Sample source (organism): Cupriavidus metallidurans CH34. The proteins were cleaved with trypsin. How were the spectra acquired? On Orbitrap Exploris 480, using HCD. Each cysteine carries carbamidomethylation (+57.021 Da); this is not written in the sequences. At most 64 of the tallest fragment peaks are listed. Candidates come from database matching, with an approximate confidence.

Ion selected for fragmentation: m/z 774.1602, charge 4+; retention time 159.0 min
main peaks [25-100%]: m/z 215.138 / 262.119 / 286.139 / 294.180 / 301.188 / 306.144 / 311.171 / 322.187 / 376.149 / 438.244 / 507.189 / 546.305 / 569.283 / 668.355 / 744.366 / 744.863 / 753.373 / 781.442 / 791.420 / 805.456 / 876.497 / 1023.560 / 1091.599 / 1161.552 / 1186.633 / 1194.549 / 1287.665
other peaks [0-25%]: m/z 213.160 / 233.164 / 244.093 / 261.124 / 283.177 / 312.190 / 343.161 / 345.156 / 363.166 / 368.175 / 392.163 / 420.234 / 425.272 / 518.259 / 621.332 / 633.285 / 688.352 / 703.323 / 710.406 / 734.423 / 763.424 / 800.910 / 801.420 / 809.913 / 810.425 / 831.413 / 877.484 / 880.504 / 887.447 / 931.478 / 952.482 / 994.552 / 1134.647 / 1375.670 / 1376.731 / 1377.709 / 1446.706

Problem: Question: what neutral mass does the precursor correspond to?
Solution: That works out to 3092.612 Da: (m/z − 1.00728) × 4.

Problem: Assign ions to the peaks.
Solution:
ion	m/z
y3	301.188
y4	438.244
y5	569.283
y6	668.355
y7	781.442
y8	880.504
y9	994.552
y10	1091.599
y10++	546.305
y13	1376.731
b3	392.163
b4	507.189
b6	703.323
b7	831.413
b10	1194.549
b13++	753.373
b14++	809.913
b17++	952.482
y3-H2O	283.177
y4-H2O	420.234
y12-H2O	1287.665
b13-H2O++	744.366
b13-NH3++	744.863
b14-H2O++	800.910
int(LV)	213.160
int(IT)	215.138
int(PY)	261.124
int(VAD)	286.139
int(TPI-H2O)	294.180
int(VPN)	311.171
int(TPI)	312.190
int(VMH)	368.175
int(PYD)	376.149

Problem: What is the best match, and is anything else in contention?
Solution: MPYDPVKDFTPITLVADVPNVLVMHPGK, probability 99%
Probable second peptide in the scan: FNTYFAALLADFR, 2+, precursor 774.90. Ions: b2 262.119, y2 322.187, b3 363.166, y5 621.332, y6 734.423, y7 805.456, y8 876.497, y9 1023.560, y10 1186.633